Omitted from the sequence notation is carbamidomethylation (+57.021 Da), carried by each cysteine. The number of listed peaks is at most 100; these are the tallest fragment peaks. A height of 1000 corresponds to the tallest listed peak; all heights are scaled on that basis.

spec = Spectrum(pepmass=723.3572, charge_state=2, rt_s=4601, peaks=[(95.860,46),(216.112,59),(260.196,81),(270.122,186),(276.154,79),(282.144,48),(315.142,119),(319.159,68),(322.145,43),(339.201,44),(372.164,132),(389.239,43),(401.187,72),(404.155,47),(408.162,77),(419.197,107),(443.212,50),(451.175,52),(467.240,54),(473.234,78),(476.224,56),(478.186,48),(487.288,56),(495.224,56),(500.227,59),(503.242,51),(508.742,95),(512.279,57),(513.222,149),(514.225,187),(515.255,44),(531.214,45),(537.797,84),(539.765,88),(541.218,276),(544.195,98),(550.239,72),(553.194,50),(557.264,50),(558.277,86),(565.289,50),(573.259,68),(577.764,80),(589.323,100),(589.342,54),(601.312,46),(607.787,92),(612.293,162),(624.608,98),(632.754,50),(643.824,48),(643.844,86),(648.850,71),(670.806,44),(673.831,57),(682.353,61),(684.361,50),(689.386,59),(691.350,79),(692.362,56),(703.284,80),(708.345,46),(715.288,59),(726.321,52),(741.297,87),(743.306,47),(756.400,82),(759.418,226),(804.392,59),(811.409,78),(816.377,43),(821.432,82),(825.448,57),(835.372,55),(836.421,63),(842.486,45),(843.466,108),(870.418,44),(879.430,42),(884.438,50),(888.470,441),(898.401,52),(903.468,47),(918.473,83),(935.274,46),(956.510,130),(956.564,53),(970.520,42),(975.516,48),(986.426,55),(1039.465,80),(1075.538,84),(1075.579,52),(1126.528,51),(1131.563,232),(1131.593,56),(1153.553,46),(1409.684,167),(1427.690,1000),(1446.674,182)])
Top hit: QWGWEAVEALEK
Est. probability: 0.99
Modified residues: none
Elemental formula: C67H96N16O20
Calculated monoisotopic mass: 1444.6987 Da
Mass error: +0.8 ppm
Precursor neutral mass: 1444.700 Da
Order taken from the database: Q1-W2, A6-V7, E11-K12
Labelled peaks:
- y2, 276.154
- y3, 389.239
- y5, 589.323
- y7, 759.418
- y8, 888.470
- y10, 1131.563
- b2, 315.142
- b3, 372.164
- b8, 986.426
- b4-NH3, 541.218
- b6-NH3, 741.297
- b9-H2O, 1039.465
- b10-NH3, 1153.553
- internal EALE, 443.212

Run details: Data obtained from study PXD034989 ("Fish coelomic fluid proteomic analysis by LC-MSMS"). The proteins were cleaved with trypsin. Which instrument? timsTOF Pro.